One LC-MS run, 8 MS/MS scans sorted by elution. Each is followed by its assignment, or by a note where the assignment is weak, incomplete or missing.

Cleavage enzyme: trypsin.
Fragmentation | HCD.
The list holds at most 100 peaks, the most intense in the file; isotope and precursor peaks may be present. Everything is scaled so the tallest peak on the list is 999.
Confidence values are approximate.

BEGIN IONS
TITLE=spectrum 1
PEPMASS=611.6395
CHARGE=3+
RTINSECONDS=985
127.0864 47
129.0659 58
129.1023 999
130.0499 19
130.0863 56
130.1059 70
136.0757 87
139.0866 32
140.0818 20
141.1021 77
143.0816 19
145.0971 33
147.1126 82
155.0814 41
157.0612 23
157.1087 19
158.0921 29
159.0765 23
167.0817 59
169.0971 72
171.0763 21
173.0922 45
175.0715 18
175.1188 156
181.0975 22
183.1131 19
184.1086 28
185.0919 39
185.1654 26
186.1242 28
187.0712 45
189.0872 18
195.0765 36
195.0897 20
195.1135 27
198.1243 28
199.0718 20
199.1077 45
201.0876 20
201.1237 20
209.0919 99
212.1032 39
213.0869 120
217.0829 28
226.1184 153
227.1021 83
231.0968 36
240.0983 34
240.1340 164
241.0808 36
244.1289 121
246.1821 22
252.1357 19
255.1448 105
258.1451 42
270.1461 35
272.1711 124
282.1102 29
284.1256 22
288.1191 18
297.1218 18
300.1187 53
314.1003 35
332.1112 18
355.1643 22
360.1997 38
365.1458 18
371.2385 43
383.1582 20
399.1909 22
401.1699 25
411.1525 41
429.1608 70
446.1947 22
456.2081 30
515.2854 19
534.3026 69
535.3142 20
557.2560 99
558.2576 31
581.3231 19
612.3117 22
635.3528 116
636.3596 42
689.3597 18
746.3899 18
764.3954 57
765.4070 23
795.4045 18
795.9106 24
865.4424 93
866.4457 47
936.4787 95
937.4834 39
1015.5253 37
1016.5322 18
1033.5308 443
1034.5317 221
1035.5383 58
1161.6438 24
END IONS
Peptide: KDPN(deam)SEKPATETYVPR
Certainty: 99%
Mods: deamidation on N4
Peak assignments: immonium Y at 136.0757, y1-H2O at 157.1087, y1-NH3 at 158.0921, y1 at 175.1188, y3++ at 186.1242, b2-H2O at 226.1184, b2-NH3 at 227.1021, b2 at 244.1289, int PAT-H2O at 252.1357, y2-NH3 at 255.1448, int PAT at 270.1461, y2 at 272.1711, int PN(deam)S-H2O at 282.1102, int PN(deam)S at 300.1187, int N(deam)SE-H2O at 314.1003, int N(deam)SE at 332.1112, y3 at 371.2385, int PATE at 399.1909, int PN(deam)SE at 429.1608, b4 at 456.2081, y4 at 534.3026, int PN(deam)SEK at 557.2560, int PN(deam)SEK M+1 at 558.2576, y10++ at 581.3231, y5 at 635.3528, y5 M+1 at 636.3596, y12++ at 689.3597, y6-H2O at 746.3899, y6 at 764.3954, y14++ at 795.4045, y14++ M+1 at 795.9106, y7 at 865.4424, y7 M+1 at 866.4457, y8 at 936.4787, y8 M+1 at 937.4834, y9-H2O at 1015.5253, y9-H2O M+1 at 1016.5322, y9 at 1033.5308, y9 M+1 at 1034.5317, y9 M+2 at 1035.5383, y10 at 1161.6438

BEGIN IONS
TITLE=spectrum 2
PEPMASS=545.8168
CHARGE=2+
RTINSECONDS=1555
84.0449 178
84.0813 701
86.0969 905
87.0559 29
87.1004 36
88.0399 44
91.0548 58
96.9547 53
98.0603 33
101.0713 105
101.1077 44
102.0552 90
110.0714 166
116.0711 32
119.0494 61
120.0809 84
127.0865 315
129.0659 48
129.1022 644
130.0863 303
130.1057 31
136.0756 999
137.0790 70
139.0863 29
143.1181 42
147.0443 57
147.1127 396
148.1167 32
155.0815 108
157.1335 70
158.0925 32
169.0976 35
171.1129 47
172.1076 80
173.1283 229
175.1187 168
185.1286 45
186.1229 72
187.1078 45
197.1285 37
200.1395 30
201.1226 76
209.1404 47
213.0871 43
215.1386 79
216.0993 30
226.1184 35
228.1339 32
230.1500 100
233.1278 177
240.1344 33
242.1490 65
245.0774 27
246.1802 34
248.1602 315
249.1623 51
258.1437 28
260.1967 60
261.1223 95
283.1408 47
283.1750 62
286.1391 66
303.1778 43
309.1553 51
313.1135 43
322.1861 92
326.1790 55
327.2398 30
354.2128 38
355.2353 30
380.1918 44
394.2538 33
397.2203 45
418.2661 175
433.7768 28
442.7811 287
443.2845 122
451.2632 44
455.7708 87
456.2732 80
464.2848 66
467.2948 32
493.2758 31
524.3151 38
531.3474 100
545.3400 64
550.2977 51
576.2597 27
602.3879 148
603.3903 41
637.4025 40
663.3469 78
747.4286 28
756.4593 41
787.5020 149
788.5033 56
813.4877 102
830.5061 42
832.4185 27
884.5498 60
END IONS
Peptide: (carb)-YPGKAIGITK
Certainty: 55%
Close rivals: YPGK(carb)AIGITK, 35%
Same sequence; the site is what is uncertain.
Peak assignments, taking the likeliest candidate: immonium K-NH3 at 84.0813, immonium L/I at 86.0969, immonium L/I M+1 at 87.1004, immonium K at 101.1077, y1-H2O at 129.1022, y1-NH3 at 130.0863, y1-H2O M+1 at 130.1057, immonium Y at 136.0756, immonium Y M+1 at 137.0790, y1 at 147.1127, y1 M+1 at 148.1167, y2-H2O at 230.1500, int AIG at 242.1490, y2 at 248.1602, y2 M+1 at 249.1623, int PGK at 283.1750, int PGKA at 354.2128, int AIGI at 355.2353, y8++ at 394.2538, y4 at 418.2661, y9-H2O++ at 433.7768, y9++ at 442.7811, y9++ M+1 at 443.2845, int PGKAI at 467.2948, int PGKAIG at 524.3151, y5 at 531.3474, y6 at 602.3879, y6 M+1 at 603.3903, y8 at 787.5020, y8 M+1 at 788.5033, y9 at 884.5498

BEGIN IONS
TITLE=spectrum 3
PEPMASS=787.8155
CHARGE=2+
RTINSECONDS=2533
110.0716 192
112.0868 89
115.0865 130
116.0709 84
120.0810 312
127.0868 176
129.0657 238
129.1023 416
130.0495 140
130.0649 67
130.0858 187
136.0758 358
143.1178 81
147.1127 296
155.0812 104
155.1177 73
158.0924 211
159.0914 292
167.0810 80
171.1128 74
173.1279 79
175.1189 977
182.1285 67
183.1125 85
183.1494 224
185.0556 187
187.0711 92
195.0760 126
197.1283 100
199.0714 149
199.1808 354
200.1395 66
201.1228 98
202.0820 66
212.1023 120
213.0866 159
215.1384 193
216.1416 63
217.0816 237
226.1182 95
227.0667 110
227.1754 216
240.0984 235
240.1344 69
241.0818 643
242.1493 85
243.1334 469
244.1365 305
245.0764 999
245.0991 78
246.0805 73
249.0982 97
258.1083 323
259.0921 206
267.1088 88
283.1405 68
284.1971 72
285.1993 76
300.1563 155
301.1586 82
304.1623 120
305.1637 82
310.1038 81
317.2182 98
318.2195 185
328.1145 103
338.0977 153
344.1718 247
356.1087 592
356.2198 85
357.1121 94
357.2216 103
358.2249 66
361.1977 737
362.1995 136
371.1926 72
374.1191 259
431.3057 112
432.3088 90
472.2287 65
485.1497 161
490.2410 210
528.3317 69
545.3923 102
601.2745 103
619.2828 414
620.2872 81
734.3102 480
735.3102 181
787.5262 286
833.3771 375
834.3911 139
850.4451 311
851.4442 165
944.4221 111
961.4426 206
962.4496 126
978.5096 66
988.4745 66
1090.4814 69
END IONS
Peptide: no reliable match

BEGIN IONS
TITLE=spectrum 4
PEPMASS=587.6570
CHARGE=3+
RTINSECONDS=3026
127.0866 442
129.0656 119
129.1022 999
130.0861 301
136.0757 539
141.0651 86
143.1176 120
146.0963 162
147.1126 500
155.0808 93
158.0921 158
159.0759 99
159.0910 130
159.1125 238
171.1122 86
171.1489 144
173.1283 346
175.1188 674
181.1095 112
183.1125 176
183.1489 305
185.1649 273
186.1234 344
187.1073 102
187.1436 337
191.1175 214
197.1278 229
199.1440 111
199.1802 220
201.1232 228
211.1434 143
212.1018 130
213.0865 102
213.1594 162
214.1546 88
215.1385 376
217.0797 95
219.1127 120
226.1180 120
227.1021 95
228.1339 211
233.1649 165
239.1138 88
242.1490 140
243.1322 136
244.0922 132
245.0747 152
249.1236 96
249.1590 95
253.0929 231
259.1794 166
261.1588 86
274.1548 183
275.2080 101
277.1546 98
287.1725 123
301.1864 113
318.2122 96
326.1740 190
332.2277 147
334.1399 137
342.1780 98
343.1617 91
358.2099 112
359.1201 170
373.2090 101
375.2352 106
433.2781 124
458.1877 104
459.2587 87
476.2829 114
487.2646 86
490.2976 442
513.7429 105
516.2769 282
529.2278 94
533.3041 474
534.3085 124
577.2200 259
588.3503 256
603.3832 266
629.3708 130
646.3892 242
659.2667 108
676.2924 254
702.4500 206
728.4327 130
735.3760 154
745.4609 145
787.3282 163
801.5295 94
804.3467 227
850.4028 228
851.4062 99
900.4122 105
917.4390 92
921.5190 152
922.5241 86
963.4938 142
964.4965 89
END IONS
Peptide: FADENVQIVVLGTGK(carb)K
Certainty: 90%
Mods: carbamylation on K15
Peak assignments: y1-H2O at 129.1022, y1-NH3 at 130.0861, y1 at 147.1126, a2 at 191.1175, b2 at 219.1127, y2-NH3 at 301.1864, y2 at 318.2122, b3 at 334.1399, int NVQ at 342.1780, int ENV at 343.1617, y3-NH3 at 358.2099, int DEN at 359.1201, y3 at 375.2352, int DENV at 458.1877, y4-NH3 at 459.2587, y4 at 476.2829, y5-NH3 at 516.2769, y5 at 533.3041, y5 M+1 at 534.3085, b5 at 577.2200, y6 at 646.3892, b6-NH3 at 659.2667, b6 at 676.2924, y7-NH3 at 728.4327, y7 at 745.4609, b7-NH3 at 787.3282, b7 at 804.3467, b8-NH3 at 900.4122, b8 at 917.4390

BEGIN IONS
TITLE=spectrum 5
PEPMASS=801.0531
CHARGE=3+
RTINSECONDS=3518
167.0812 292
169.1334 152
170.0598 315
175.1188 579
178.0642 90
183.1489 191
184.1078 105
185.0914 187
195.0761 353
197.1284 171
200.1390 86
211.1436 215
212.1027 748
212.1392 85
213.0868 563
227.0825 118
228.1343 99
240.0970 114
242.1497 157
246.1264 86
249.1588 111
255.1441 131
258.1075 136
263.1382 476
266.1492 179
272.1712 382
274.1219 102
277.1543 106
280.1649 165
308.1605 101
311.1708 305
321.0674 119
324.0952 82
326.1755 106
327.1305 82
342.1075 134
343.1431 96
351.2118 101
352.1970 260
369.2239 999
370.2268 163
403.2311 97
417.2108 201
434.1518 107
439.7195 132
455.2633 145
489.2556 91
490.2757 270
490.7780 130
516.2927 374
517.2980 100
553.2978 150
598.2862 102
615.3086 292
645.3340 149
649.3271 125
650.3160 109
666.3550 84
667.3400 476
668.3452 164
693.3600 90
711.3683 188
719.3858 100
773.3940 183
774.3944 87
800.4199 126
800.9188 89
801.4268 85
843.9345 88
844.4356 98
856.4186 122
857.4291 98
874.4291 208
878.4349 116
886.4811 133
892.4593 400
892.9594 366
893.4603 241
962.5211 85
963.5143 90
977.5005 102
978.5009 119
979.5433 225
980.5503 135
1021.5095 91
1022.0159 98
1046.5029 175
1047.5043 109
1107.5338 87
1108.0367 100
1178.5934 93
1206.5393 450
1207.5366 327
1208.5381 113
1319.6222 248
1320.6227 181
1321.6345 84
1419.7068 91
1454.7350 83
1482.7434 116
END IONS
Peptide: WGDSGNPSYGALTDYQFLRPR isolated at M+1
Certainty: 90%
Mods: none
Peak assignments: y1 at 175.1188, y2-NH3 at 255.1441, y2 at 272.1712, y7++ at 490.2757, y7++ M+1 at 490.7780, y14++ at 843.9345, y14++ M+1 at 844.4356, y15++ at 892.4593, y15++ M+1 at 892.9594, y15++ M+2 at 893.4603, y7-NH3 at 962.5211, y7 at 979.5433, y7 M+1 at 980.5503, y18++ at 1021.5095, y18++ M+1 at 1022.0159, y20++ at 1107.5338, y20++ M+1 at 1108.0367, y9-NH3 at 1178.5934

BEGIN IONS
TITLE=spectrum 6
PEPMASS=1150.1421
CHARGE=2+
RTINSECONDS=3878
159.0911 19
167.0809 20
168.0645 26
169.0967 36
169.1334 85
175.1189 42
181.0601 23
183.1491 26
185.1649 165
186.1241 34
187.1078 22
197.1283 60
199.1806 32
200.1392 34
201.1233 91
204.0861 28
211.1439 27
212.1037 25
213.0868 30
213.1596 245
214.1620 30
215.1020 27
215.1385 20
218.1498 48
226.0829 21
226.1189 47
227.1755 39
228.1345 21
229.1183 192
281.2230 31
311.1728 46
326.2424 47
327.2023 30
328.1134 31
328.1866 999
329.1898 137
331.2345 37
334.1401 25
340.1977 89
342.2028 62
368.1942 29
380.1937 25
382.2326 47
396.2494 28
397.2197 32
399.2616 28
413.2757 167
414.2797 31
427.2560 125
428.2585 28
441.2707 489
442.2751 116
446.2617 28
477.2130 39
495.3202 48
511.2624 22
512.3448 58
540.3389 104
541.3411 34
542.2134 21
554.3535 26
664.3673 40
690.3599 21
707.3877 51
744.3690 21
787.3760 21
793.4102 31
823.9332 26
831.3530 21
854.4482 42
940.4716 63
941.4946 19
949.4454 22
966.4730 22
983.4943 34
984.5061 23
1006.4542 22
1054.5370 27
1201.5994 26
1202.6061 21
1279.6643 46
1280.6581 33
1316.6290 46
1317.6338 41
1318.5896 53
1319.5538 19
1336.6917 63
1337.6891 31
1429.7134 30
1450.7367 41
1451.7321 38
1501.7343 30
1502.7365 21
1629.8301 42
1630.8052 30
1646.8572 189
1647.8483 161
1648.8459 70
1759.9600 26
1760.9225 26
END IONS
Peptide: LVDLVIPVNGPGK(cam)FEAFDLAK
Certainty: 70%
Peak assignments: int PV-CO at 169.1334, int IP-CO at 183.1491, a2 at 185.1649, int VD-CO at 187.1078, int PV at 197.1283, y2-H2O at 200.1392, y2-NH3 at 201.1233, int IP at 211.1439, int GPG at 212.1037, b2 at 213.1596, b2 M+1 at 214.1620, int VD at 215.1020, y2 at 218.1498, int DL at 229.1183, int PVN at 311.1728, int LVI at 326.2424, b3 at 328.1866, b3 M+1 at 329.1898, y3 at 331.2345, int AFD at 334.1401, int PGK(cam) at 340.1977, int PVNG at 368.1942, int GPGK(cam) at 397.2197, a4 at 413.2757, a4 M+1 at 414.2797, int VDLV at 427.2560, int VDLV M+1 at 428.2585, b4 at 441.2707, b4 M+1 at 442.2751, y4 at 446.2617, a5 at 512.3448, b5 at 540.3389, b5 M+1 at 541.3411, y6 at 664.3673, y7 at 793.4102, y15++ at 823.9332, y8 at 940.4716, y11 at 1279.6643, y11 M+1 at 1280.6581, y12 at 1336.6917, y12 M+1 at 1337.6891, y13 at 1450.7367, y13 M+1 at 1451.7321, y15-NH3 at 1629.8301, y15 at 1646.8572, y15 M+1 at 1647.8483, y15 M+2 at 1648.8459

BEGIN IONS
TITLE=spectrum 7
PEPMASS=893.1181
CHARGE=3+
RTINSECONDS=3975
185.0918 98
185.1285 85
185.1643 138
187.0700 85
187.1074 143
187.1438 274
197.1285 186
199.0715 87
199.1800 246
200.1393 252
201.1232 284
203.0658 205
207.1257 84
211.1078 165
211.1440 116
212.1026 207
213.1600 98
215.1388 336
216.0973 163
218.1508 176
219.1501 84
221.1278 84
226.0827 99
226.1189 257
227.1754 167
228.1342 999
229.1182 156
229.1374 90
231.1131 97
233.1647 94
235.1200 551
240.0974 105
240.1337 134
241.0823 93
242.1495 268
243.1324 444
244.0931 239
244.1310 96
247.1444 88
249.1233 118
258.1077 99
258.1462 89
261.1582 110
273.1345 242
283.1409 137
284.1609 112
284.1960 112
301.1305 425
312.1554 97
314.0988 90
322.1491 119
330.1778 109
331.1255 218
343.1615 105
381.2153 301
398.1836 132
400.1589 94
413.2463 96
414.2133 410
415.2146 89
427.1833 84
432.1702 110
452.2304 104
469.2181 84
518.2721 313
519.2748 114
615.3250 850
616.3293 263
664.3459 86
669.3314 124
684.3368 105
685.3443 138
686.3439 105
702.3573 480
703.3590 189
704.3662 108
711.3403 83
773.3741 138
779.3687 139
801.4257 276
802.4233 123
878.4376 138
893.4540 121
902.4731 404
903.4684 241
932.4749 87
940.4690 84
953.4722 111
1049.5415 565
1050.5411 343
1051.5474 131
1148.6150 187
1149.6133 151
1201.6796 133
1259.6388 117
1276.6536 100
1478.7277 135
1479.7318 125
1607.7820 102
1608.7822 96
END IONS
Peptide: INWMK(carb)AGILESDQVFTVSPHYAK
Certainty: 85%
Mods: carbamylation on K5
Peak assignments: a2 at 200.1393, y2-NH3 at 201.1232, b2-NH3 at 211.1078, y2 at 218.1508, b2 at 228.1342, b2 M+1 at 229.1374, int AGI at 242.1495, int VSP at 284.1609, int GIL at 284.1960, int SPH at 322.1491, int SDQ at 331.1255, int DQV at 343.1615, y3 at 381.2153, int PHY at 398.1836, b3 at 414.2133, b3 M+1 at 415.2146, int NWM at 432.1702, int PHYA at 469.2181, y4 at 518.2721, y4 M+1 at 519.2748, y5 at 615.3250, y5 M+1 at 616.3293, y6 at 702.3573, y6 M+1 at 703.3590, y6 M+2 at 704.3662, y7 at 801.4257, y7 M+1 at 802.4233, y8 at 902.4731, y8 M+1 at 903.4684, b8-NH3 at 940.4690, y9 at 1049.5415, y9 M+1 at 1050.5411, y9 M+2 at 1051.5474, y10 at 1148.6150, y10 M+1 at 1149.6133, y11-NH3 at 1259.6388, y13 at 1478.7277, y13 M+1 at 1479.7318, y14 at 1607.7820, y14 M+1 at 1608.7822

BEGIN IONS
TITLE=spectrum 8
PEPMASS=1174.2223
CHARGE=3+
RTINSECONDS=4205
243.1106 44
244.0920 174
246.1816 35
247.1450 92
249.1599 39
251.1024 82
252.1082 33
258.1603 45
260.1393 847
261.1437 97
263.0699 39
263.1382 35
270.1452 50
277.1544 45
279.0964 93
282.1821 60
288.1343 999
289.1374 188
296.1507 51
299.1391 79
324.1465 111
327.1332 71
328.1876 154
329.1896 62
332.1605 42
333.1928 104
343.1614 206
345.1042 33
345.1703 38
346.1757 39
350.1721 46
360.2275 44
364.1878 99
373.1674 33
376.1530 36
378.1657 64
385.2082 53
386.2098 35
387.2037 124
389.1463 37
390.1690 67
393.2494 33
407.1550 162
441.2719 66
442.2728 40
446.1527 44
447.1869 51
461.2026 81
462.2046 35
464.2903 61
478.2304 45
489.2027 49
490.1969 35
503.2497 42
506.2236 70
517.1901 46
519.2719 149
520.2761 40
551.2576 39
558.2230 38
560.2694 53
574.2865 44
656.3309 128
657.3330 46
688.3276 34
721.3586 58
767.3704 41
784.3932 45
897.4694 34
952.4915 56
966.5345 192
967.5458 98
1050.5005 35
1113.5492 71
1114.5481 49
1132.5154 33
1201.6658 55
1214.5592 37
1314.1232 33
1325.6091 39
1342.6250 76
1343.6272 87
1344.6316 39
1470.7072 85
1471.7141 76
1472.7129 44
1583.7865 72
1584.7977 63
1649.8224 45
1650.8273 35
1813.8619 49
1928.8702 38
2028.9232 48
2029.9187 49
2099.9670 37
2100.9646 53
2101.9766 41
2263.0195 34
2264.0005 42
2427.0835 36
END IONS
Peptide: TWVQDYVSLYYATDNDIKNDSELQHWWK isolated at M+3
Certainty: 50%
Close rivals: TWVQDYVSLYYATDN(deam)DIKNDSELQHWWK isolated at M+2, 50%
A deamidated peptide is hard to tell from a heavier isotope of the unmodified one.
Peak assignments, taking the likeliest candidate: int QD at 244.0920, int LY-CO at 249.1599, int DY-CO at 251.1024, int DY-CO M+1 at 252.1082, y3++ at 260.1393, int YV at 263.1382, int LY at 277.1544, int DY at 279.0964, b2 at 288.1343, b2 M+1 at 289.1374, int HW-CO at 296.1507, int YY-CO at 299.1391, int HW at 324.1465, int YY at 327.1332, int YVS-H2O at 332.1605, y2 at 333.1928, int VQD at 343.1614, int DND at 345.1042, int WW-CO at 345.1703, int SLY-H2O at 346.1757, int YVS at 350.1721, int SLY at 364.1878, int WW at 373.1674, int DYV at 378.1657, b3 at 387.2037, int QDY at 407.1550, int TDND at 446.1527, int VQDY at 506.2236, y3 at 519.2719, y3 M+1 at 520.2761, y4 at 656.3309, y4 M+1 at 657.3330, y5-NH3 at 767.3704, y5 at 784.3932, y6 at 897.4694, y17++ at 1050.5005, y8 at 1113.5492, y8 M+1 at 1114.5481, y10-NH3 at 1325.6091, y10 at 1342.6250, y10 M+1 at 1343.6272, y10 M+2 at 1344.6316, y11 at 1470.7072, y11 M+1 at 1471.7141, y11 M+2 at 1472.7129, y12 at 1583.7865, y12 M+1 at 1584.7977, y16 at 2028.9232, y16 M+1 at 2029.9187, y17 at 2099.9670, y17 M+1 at 2100.9646, y17 M+2 at 2101.9766, y18 at 2263.0195